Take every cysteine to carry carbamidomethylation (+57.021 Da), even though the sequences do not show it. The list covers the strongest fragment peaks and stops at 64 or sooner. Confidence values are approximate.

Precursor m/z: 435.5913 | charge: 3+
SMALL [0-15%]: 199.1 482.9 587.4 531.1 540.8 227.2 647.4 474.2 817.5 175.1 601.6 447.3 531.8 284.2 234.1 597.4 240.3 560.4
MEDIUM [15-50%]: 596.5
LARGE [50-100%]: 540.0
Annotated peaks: 199.1: a2, 227.2: b2, 447.3: y4, 482.9: y9++, 540.0: y10++, 560.4: y5, 587.4: y11-H2O++, 596.5: y11++, 647.4: y6, 817.5: y8
Best hit: LLNFGLSLDGKK 99%
Modifications: none
Calculated monoisotopic mass: 1303.7500 Da
Intensity explained: 88%
Backbone bonds with an ion: 7 of 11
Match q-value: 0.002
Order not fixed by the main ion series: G5-L6, D9-K12

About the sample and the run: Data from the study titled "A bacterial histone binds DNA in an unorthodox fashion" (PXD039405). Sample details: organism: Bdellovibrio bacteriovorus; material: cells; extract: sucrose gradient top fraction (soluble cytosolic proteins); method: LTQ Orbitrap Velos, CID, 120 min stepped gradient. Cleaved with trypsin. Fragmentation used: CID. Fragment masses are of low resolution, good to about 0.5 m/z.